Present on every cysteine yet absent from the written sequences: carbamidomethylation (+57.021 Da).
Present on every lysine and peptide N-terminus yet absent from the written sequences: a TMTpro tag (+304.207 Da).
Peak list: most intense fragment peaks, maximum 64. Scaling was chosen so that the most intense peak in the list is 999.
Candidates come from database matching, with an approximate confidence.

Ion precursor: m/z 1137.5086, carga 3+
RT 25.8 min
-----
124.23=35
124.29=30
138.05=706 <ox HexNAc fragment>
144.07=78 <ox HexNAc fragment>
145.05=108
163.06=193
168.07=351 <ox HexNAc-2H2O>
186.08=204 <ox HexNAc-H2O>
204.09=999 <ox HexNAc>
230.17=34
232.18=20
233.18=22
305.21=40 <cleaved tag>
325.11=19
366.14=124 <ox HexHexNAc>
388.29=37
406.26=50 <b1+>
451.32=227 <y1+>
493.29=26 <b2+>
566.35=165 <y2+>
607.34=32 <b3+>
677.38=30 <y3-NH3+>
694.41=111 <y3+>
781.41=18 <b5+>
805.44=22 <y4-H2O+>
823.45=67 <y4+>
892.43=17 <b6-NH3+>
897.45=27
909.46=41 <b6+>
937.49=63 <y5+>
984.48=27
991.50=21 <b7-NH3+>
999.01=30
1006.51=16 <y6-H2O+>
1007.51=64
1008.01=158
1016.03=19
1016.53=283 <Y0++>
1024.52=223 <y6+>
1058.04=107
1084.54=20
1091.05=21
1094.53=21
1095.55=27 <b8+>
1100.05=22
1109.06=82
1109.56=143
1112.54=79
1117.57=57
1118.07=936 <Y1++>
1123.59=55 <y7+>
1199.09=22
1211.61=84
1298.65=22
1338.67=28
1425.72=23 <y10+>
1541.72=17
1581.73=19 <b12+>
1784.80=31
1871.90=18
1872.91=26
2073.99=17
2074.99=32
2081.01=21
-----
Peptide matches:
* TSN[+1378.4757]SSQVSNEQDK (prob. 90%)
Modifications: an N-glycan of composition HexNAc2Hex6 on N3 | Chemical formula: C122[13C]14H226N22[15N]4O73 | Precursor mass error: -2.4 ppm | Backbone bonds with an ion: 11 of 12 | From protein: Transport and Golgi organization protein 1 homolog (MIA3, Q5JRA6) | Residues: 248-260 | Species: Homo sapiens

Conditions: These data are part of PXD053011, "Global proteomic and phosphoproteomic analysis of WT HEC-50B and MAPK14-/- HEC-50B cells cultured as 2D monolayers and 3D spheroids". The sample originates from Homo sapiens. The sample: strain: HEC-50B; material: cells; time: 12 days culture; extract: phosphopeptides (Fe-NTA enrichment); mixed conditions: wild type and MAPK14 knockout, 2D monolayer and 3D spheroid; fraction: 4. Proteolysis: trypsin. Measured on Orbitrap Exploris 480 (HCD).